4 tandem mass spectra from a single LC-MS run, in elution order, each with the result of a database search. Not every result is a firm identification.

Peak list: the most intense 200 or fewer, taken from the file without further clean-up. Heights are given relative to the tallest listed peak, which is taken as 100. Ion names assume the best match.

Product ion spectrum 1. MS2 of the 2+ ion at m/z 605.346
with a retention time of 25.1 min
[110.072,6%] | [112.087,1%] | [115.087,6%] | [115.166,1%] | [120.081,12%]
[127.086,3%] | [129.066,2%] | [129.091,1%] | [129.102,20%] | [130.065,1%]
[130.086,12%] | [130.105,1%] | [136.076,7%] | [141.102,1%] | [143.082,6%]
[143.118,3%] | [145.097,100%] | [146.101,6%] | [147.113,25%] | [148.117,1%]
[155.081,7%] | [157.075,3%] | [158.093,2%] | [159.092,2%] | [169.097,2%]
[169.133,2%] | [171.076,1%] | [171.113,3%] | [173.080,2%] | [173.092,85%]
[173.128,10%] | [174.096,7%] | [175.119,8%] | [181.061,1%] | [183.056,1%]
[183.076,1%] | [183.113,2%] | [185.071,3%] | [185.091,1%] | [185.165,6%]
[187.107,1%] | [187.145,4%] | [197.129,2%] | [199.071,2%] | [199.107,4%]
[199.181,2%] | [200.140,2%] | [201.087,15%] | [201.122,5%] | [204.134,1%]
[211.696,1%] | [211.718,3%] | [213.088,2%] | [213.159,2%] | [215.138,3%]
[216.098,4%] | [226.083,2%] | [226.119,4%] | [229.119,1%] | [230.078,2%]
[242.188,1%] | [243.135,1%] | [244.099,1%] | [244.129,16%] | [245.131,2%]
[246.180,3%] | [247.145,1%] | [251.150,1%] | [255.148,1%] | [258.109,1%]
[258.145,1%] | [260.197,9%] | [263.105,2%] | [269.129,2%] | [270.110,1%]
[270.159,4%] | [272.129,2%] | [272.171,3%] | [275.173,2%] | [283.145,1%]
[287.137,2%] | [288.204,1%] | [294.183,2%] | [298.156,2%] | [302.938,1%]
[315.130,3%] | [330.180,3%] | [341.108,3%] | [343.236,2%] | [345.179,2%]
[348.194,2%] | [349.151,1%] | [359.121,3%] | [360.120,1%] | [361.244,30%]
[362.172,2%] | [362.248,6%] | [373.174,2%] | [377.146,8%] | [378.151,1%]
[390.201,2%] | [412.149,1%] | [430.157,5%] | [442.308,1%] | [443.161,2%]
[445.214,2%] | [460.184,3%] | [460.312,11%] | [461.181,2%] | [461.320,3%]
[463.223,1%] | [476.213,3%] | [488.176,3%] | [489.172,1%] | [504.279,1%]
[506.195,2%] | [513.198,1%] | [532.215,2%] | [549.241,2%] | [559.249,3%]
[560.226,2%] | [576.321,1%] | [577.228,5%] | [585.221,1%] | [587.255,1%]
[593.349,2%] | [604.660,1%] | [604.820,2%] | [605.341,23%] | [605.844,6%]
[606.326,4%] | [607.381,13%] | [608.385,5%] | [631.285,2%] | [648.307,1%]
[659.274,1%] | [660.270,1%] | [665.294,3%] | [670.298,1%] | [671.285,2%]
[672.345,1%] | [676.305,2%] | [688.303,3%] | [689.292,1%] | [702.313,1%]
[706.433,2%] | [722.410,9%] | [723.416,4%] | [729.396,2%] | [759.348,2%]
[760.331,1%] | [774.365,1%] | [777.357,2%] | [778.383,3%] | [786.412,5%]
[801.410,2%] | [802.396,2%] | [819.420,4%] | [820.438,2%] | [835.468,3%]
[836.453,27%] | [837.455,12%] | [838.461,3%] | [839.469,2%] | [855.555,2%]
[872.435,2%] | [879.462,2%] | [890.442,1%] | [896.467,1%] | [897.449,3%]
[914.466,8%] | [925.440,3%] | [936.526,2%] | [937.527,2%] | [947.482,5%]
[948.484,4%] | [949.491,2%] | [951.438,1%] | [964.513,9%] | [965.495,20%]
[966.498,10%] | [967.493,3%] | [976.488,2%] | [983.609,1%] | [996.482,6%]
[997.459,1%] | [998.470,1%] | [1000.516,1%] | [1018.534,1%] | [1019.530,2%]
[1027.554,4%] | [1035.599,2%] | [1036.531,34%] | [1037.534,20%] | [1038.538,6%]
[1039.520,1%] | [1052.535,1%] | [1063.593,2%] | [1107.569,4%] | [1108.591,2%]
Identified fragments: 147.11 -> y1, 246.18 -> y2, 914.47 -> y8, 1027.55 -> y9, 593.35 -> b5, 706.43 -> b6, 835.47 -> b7, 964.51 -> b8, 1063.59 -> b9, 129.10 -> y1-H2O, 130.09 -> y1-NH3, 896.47 -> y8-H2O, 897.45 -> y8-NH3, 576.32 -> b5-NH3, 947.48 -> b8-NH3, 112.09 -> imm(R-NH3), 130.11 -> y1-H2O isotope, 148.12 -> y1 isotope, 948.48 -> b8-NH3 isotope, 949.49 -> b8-NH3 2nd isotope
Proposed sequence: (+26.02)-RLPEAIEEVK
Match probability: 0.30
Runners-up: something else [0.70]

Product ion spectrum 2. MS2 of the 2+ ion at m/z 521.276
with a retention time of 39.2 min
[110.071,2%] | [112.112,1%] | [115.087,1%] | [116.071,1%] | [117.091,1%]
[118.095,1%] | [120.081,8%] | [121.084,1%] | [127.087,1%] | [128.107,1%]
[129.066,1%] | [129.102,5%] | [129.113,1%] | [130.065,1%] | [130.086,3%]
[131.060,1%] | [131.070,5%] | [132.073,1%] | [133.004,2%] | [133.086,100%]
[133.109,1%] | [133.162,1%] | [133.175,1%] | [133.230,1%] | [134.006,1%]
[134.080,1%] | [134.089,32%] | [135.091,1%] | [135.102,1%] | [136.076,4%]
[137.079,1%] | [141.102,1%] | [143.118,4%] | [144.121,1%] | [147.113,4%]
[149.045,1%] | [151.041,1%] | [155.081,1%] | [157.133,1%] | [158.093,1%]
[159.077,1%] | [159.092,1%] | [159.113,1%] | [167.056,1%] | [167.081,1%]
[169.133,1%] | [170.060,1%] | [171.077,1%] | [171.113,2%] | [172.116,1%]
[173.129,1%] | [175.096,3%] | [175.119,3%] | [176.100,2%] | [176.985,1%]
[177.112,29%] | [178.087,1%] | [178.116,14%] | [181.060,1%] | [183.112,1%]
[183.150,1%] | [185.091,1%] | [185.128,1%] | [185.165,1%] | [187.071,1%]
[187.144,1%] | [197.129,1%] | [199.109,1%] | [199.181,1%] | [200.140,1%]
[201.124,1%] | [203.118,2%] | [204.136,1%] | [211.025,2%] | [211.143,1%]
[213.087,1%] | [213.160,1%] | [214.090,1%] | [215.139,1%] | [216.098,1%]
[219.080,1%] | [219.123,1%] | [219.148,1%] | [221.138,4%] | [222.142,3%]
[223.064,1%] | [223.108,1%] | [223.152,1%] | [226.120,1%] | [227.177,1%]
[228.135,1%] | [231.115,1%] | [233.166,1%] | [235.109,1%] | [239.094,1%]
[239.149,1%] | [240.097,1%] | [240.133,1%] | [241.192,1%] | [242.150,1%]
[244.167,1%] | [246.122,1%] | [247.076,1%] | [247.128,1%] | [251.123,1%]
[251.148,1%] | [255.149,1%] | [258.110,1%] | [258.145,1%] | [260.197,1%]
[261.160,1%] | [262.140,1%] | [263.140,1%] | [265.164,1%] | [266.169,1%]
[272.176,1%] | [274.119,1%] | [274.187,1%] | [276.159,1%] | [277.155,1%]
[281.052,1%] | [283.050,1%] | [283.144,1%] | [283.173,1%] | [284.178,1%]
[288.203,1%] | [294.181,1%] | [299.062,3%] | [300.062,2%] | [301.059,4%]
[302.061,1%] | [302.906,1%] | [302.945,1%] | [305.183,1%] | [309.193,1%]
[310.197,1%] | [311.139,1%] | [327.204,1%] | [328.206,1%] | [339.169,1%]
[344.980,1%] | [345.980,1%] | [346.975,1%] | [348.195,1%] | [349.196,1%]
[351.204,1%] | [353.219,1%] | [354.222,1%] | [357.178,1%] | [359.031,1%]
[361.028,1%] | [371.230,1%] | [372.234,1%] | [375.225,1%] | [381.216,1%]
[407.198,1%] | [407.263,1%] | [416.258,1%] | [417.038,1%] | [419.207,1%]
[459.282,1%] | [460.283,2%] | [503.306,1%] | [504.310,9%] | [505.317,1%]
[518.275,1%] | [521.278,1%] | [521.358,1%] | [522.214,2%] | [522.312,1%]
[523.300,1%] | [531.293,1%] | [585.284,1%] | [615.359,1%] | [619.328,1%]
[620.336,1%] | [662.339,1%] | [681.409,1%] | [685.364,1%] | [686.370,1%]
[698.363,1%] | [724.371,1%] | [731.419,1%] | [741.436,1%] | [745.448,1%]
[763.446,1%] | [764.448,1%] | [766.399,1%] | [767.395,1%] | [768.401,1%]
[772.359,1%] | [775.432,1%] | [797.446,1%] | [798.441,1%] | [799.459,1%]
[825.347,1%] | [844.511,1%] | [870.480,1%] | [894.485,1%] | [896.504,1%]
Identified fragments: nothing assigned
Proposed sequence: no peptide assigned

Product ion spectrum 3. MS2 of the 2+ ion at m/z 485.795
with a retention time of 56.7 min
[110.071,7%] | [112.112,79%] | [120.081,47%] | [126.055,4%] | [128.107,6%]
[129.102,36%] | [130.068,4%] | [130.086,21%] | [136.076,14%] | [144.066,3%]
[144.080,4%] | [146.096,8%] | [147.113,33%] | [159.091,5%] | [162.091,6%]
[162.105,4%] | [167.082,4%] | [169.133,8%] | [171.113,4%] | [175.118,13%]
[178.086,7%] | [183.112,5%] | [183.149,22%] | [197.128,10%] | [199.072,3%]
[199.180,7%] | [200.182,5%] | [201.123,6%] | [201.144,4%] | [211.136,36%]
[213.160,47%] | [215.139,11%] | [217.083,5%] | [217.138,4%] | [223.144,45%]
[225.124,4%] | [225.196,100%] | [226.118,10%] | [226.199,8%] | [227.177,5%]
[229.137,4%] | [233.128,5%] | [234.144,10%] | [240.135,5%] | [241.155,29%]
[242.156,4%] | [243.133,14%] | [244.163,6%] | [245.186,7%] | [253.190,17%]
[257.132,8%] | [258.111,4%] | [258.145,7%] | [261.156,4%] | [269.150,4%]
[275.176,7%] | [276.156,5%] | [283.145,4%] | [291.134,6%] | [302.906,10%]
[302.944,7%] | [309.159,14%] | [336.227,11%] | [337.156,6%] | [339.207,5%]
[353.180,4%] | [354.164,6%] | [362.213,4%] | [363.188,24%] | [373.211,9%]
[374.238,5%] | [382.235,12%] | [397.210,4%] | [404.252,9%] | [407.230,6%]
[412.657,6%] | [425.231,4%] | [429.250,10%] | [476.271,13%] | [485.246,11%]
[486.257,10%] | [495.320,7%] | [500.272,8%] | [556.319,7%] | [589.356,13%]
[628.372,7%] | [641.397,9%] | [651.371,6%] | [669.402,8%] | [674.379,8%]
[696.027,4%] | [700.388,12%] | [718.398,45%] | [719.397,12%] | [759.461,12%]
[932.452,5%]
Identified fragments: 147.11 -> y1, 276.16 -> y2, 363.19 -> y3, 476.27 -> y4, 589.36 -> y5, 718.40 -> y6, 253.19 -> b2, 382.24 -> b3, 495.32 -> b4, 129.10 -> y1-H2O, 130.09 -> y1-NH3, 258.15 -> y2-H2O, 700.39 -> y6-H2O, 112.11 -> a1, 225.20 -> a2, 226.20 -> a2 isotope, 719.40 -> y6 isotope
Proposed sequence: (+26.02)-LIEILSEK
Match probability: 0.85
Runners-up: something else [0.15]

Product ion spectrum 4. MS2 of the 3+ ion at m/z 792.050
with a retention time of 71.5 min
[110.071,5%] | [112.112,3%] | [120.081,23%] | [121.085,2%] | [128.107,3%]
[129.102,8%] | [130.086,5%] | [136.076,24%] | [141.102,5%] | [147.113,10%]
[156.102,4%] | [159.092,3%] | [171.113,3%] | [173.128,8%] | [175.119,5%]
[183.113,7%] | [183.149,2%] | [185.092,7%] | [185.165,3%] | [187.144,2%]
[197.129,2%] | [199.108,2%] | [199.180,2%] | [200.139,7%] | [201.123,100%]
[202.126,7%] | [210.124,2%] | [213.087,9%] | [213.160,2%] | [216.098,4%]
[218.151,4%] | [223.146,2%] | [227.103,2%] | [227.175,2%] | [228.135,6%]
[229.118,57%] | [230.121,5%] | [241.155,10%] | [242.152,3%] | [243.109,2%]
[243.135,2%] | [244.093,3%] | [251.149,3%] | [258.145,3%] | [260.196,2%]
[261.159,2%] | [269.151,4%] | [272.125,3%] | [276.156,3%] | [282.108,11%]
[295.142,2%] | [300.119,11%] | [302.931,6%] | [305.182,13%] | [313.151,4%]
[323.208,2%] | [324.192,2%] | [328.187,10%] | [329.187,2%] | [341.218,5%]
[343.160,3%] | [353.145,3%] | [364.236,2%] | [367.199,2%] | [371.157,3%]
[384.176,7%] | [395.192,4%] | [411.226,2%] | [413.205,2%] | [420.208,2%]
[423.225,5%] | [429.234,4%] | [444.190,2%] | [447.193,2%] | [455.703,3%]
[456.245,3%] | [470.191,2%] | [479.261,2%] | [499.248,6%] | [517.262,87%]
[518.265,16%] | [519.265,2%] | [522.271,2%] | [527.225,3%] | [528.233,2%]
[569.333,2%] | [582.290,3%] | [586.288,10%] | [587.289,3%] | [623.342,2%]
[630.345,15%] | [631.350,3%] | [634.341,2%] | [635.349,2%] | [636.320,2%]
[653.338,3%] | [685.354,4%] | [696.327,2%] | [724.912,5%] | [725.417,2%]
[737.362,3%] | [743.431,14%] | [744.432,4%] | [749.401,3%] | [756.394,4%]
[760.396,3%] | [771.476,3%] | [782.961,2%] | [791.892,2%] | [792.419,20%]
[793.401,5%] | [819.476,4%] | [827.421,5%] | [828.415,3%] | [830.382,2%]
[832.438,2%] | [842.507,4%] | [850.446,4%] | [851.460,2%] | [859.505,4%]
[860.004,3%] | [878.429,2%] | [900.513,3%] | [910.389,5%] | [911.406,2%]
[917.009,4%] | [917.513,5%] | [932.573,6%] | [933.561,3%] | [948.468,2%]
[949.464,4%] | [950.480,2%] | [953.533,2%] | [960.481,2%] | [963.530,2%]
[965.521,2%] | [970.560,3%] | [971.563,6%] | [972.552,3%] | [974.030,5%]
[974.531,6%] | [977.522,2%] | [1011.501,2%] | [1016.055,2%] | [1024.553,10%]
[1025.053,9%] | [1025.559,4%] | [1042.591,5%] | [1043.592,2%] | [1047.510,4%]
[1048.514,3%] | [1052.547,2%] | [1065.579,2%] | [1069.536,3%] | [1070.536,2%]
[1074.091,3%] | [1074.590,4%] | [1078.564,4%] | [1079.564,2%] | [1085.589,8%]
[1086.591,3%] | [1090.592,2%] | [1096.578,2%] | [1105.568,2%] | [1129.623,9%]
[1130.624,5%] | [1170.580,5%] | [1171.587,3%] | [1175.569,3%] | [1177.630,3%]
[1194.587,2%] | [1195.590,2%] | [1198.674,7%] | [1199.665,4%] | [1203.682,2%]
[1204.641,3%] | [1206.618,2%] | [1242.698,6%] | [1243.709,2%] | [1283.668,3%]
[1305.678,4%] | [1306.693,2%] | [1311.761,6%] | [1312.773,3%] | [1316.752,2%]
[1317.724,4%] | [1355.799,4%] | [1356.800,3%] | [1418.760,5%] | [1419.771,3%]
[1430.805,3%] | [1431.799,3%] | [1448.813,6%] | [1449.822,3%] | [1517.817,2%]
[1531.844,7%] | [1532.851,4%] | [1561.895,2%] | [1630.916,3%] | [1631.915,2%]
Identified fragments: 147.11 -> y1, 276.16 -> y2, 423.23 -> y3, 586.29 -> y4, 685.35 -> y5, 756.39 -> y6, 827.42 -> y7, 1069.54 -> y9, 1170.58 -> y10, 1283.67 -> y11, 269.15 -> b2, 384.18 -> b3, 696.33 -> b6, 129.10 -> y1-H2O, 130.09 -> y1-NH3, 258.15 -> y2-H2O, 910.39 -> b8-H2O, 241.16 -> a2, 120.08 -> imm(F), 136.08 -> imm(Y), 121.09 -> imm(F) isotope, 587.29 -> y4 isotope, 1070.54 -> y9 isotope, 1171.59 -> y10 isotope
Proposed sequence: (+26.02)-ELDPTNMTYITNQAAVYFEK
Match probability: 0.75
Runners-up: something else [0.25]

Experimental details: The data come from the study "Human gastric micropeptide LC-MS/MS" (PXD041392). The sample comes from Homo sapiens. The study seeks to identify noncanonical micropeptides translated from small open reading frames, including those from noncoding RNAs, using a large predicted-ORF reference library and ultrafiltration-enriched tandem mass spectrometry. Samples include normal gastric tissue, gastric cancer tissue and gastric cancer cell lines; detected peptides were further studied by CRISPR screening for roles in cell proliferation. The protein sample was treated with trypsin for digestion. Note that the data were acquired on Orbitrap Fusion Lumos with HCD fragmentation.